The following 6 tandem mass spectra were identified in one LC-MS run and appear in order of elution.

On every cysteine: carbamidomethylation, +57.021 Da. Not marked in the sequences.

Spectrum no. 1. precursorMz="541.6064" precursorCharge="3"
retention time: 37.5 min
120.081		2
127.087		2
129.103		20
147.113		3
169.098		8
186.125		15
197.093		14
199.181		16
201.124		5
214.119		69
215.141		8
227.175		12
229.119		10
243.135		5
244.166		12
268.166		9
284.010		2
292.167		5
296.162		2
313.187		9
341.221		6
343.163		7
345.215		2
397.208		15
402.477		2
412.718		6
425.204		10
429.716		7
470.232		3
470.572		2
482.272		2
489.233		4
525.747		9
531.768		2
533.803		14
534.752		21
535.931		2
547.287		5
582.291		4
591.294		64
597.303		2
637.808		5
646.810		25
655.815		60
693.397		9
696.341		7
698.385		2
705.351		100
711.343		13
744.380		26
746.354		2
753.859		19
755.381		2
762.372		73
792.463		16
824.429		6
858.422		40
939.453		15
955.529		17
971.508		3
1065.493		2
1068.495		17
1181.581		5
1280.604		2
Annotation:
147.113 y1
244.166 y2
345.215 y3
482.272 y4
597.303 y5
711.343 y6
824.429 y7
412.718 y7(2+)
939.453 y8
470.232 y8(2+)
1068.495 y9
534.752 y9(2+)
1181.581 y10
591.294 y10(2+)
655.815 y11(2+)
705.351 y12(2+)
470.572 y12(3+)
762.372 y13(2+)
214.119 b2
313.187 b3
129.103 y1-H2O
525.747 y9-H2O(2+)
582.291 y10-H2O(2+)
646.810 y11-H2O(2+)
696.341 y12-H2O(2+)
753.859 y13-NH3(2+)
197.093 b2-NH3
296.162 b3-NH3
425.204 b4-NH3
186.125 a2
535.931 precursor-NH3(3+)
201.124 internal-VE-CO
215.141 internal-EI-CO
229.119 internal-VE
243.135 internal-EI
343.163 internal-NVE
Best hit: VNVEIEDINDHTPK
Confidence: 0.99
Close rivals: nothing close
Molecular formula: C69H111N19O26
Monoisotopic mass: 1621.7948 Da
Order not shown by the fragments: none

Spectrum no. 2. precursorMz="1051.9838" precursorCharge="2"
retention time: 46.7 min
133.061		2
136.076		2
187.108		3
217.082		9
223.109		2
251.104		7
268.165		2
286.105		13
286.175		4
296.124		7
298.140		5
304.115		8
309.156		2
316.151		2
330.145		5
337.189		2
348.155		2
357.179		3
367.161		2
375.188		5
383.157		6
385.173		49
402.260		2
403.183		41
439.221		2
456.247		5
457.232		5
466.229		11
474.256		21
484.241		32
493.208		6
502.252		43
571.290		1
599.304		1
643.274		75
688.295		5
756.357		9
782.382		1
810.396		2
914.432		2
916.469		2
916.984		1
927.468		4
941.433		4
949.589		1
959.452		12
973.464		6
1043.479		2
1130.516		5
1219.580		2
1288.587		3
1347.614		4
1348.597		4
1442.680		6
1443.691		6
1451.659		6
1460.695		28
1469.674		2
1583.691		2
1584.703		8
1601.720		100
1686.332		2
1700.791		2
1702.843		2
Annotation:
133.061 y1
296.124 y2
383.157 y3
643.274 y5
756.357 y6
914.432 y8
1043.479 y9
1601.720 y14
1700.791 y15
217.082 b2
304.115 b3
403.183 b4
502.252 b5
599.304 b6
810.396 b8
973.464 b9
1347.614 b13
1460.695 b14
1583.691 y14-H2O
1584.703 y14-NH3
286.105 b3-H2O
385.173 b4-H2O
484.241 b5-H2O
1442.680 b14-H2O
375.188 a4
474.256 a5
187.108 internal-SV
223.109 internal-YS-CO
251.104 internal-YS
268.165 internal-SVV-H2O
286.175 internal-SVV
298.140 internal-ESV-H2O
309.156 internal-PPN
316.151 internal-ESV
330.145 internal-PYS-H2O
348.155 internal-PYS
688.295 internal-PPNYSE
136.076 imm Y
1443.691 b14-H2O isotope
Best hit: SESVVPPNYSEGTLPYSYN
Confidence: 0.99
Close rivals: nothing close
Molecular formula: C94H135N21O34
Monoisotopic mass: 2101.9480 Da
Order not shown by the fragments: S1-E2, P7-N8, G12-T13, P15-Y16

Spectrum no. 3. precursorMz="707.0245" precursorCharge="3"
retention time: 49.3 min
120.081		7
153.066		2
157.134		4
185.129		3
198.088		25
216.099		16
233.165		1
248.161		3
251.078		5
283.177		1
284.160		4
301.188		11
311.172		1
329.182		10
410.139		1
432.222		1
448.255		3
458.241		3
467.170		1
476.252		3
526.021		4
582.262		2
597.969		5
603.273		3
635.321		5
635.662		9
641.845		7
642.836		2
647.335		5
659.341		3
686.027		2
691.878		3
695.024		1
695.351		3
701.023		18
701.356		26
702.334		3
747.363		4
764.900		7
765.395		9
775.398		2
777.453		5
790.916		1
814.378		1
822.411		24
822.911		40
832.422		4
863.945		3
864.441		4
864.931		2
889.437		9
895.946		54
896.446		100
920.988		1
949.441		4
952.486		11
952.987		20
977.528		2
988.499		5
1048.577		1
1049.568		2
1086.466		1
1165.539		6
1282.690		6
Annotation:
248.161 y2
777.453 y7
977.528 y9
1048.577 y10
1282.690 y12
641.845 y12(2+)
764.900 y14(2+)
822.411 y15(2+)
895.946 y16(2+)
952.486 y17(2+)
216.099 b3
329.182 b4
476.252 b5
863.945 y16-CH4SO(2+)
198.088 b3-H2O
311.172 b4-H2O
458.241 b5-H2O
301.188 a4
448.255 a5
701.023 precursor-H2O(3+)
701.356 precursor-NH3(3+)
157.134 internal-AL-CO
185.129 internal-AL
410.139 internal-FDM(+15.99)
120.081 imm F
822.911 y15(2+) isotope
864.441 y16-CH4SO(2+) isotope
896.446 y16(2+) isotope
952.987 y17(2+) isotope
Best hit: GSALFDM(+15.99)VPHAAEPGYLVTK
Confidence: 0.90
Close rivals: nothing close
Molecular formula: C96H147N23O29S
Monoisotopic mass: 2118.0456 Da
Order not shown by the fragments: G1-A3, M7-V8, P9-H10, A12-E13, P14-V18, T19-K20

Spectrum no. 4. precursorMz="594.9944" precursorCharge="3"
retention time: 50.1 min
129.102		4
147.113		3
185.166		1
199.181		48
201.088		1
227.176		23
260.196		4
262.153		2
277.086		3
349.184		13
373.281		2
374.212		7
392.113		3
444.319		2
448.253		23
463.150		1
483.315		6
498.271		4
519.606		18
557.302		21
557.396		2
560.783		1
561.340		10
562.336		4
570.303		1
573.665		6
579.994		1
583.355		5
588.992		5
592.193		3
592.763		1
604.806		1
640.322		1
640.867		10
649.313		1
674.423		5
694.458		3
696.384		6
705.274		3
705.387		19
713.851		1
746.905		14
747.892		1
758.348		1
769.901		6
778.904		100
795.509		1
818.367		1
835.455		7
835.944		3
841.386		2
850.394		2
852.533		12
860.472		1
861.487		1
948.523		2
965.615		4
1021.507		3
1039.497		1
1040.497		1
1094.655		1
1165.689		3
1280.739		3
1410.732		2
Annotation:
147.113 y1
260.196 y2
373.281 y3
444.319 y4
557.396 y5
694.458 y6
795.509 y7
852.533 y8
965.615 y9
483.315 y9(2+)
1094.655 y10
1165.689 y11
583.355 y11(2+)
1280.739 y12
640.867 y12(2+)
705.387 y13(2+)
778.904 y14(2+)
519.606 y14(3+)
835.455 y15(2+)
557.302 y15(3+)
227.176 b2
374.212 b3
818.367 b7
129.102 y1-H2O
696.384 y13-H2O(2+)
746.905 y14-CH4SO(2+)
769.901 y14-H2O(2+)
199.181 a2
573.665 precursor-CH4SO(3+)
588.992 precursor-H2O(3+)
201.088 internal-AE
277.086 internal-M(+15.99)E
392.113 internal-M(+15.99)ED
463.150 internal-M(+15.99)EDA
Best hit: LIM(+15.99)EDAELGTHIALLK
Confidence: 0.99
Close rivals: nothing close
Molecular formula: C79H135N19O25S
Monoisotopic mass: 1781.9597 Da
Order not shown by the fragments: none
Probable second peptide in the scan: VSSEKPYFTVSAESGELLVSSR, 4+, precursor 593.81. Ions: y2 262.153, y3 349.184, y4 448.253, y5 561.340, y6 674.423

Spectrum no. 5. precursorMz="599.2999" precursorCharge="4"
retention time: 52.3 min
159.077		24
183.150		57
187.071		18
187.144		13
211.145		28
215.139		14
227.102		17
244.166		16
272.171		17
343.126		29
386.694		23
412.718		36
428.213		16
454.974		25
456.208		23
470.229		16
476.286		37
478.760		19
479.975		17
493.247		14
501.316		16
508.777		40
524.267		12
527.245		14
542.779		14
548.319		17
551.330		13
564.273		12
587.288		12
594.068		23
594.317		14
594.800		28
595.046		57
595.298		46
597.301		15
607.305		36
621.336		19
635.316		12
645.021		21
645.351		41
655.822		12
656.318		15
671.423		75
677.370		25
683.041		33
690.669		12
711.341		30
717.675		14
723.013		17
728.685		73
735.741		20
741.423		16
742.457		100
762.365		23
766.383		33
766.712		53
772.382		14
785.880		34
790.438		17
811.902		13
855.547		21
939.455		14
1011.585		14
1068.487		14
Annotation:
244.166 y2
597.301 y5
711.341 y6
412.718 y7(2+)
939.455 y8
470.229 y8(2+)
1068.487 y9
655.822 y11(2+)
762.365 y13(2+)
811.902 y14(2+)
587.288 y15(3+)
690.669 y17(3+)
728.685 y18(3+)
766.383 y19(3+)
211.145 b2
635.316 b5
772.382 b6
386.694 b6(2+)
493.247 b8(2+)
542.779 b9(2+)
607.305 b10(2+)
785.880 b13(2+)
717.675 b18(3+)
183.150 a2
594.800 precursor-H2O(4+)
595.046 precursor-NH3(4+)
595.298 precursor-NH3(4+) isotope
656.318 y11(2+) isotope
766.712 y19(3+) isotope
Best hit: PLNFYHVNVEIEDINDHTPK
Confidence: 0.99
Close rivals: nothing close
Molecular formula: C108H160N28O34
Monoisotopic mass: 2393.1652 Da
Order not shown by the fragments: F4-Y5, D16-T18, P19-K20

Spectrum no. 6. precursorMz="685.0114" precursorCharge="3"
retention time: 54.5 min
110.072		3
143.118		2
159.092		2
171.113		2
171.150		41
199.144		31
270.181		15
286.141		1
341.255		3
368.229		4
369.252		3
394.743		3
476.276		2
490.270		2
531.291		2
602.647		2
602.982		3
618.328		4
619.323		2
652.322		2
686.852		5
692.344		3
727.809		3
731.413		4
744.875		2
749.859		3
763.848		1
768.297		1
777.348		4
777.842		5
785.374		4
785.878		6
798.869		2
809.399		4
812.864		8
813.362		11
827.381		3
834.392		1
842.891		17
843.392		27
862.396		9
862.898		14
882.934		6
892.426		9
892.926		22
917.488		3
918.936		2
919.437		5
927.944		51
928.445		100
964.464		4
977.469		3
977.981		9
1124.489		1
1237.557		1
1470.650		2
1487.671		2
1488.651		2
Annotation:
368.229 y3
531.291 y4
618.328 y5
731.413 y6
917.488 y7
692.344 y12(2+)
749.859 y13(2+)
785.374 y14(2+)
842.891 y15(2+)
892.426 y16(2+)
927.944 y17(2+)
977.469 y18(2+)
199.144 b2
270.181 b3
369.252 b4
843.392 b16(2+)
918.936 y17-H2O(2+)
919.437 y17-NH3(2+)
834.392 b16-H2O(2+)
171.150 a2
341.255 a4
143.118 internal-VA-CO
171.113 internal-VA
286.141 internal-AVD
110.072 imm H
159.092 imm W
785.878 y14(2+) isotope
928.445 y17(2+) isotope
Best hit: VVAVDADSGHNAWLSYHVL
Confidence: 0.99
Close rivals: nothing close
Molecular formula: C93H137N25O28
Monoisotopic mass: 2052.0065 Da
Order not shown by the fragments: S8-A12, H17-L19

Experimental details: Sample source (organism): Homo sapiens. The fragmentation method was HCD.